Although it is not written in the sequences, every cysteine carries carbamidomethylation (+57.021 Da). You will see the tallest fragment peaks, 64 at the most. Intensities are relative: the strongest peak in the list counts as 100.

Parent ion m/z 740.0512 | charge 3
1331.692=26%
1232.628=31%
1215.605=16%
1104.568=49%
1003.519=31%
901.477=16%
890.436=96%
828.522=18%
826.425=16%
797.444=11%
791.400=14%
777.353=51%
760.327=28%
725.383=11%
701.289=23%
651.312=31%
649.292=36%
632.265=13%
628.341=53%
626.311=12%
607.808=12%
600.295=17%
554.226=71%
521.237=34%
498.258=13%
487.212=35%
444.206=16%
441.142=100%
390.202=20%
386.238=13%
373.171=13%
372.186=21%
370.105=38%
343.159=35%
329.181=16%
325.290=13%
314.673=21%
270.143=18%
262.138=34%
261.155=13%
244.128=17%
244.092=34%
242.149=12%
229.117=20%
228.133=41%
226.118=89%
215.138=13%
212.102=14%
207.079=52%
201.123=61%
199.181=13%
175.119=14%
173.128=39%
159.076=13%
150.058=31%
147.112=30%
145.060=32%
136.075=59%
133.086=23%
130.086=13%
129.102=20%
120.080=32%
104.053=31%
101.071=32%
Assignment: [Carbamyl]-TVQDLTSVVQTLLQQMQDK (0.99)
PTMs: carbamylation on the N-terminus | Mass error: +0.3 ppm | From protein: Heat shock factor-binding protein 1 (HSBP1, O75506) | Position in protein: 8-26 | Taxon: Homo sapiens
Peak annotations:
y1	147.112
y2	262.138
y4	521.237
y5	649.292
y6	777.353
y7	890.436
y8	1003.519
y9	1104.568
y10	1232.628
y11	1331.692
b1	145.060
b2	244.128
b3	372.186
b4	487.212
b5	600.295
b11	1215.605
y1-H2O	129.102
y1-NH3	130.086
y3-NH3	373.171
y5-NH3	632.265
y6-NH3	760.327
y10-H2O++	607.808
b2-H2O	226.118
internal-DL-CO	201.123
internal-LT	215.138
internal-VQ	228.133
internal-DL	229.117
internal-LQ	242.149
internal-QD	244.092
internal-VQT	329.181
internal-VQD	343.159
imm(Q)	101.071
imm(M)	104.053

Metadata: Organism of origin: Homo sapiens. Experimental condition: material: primary fallopian tube epithelial cells. Peptides were produced with trypsin as the protease. These are HCD spectra.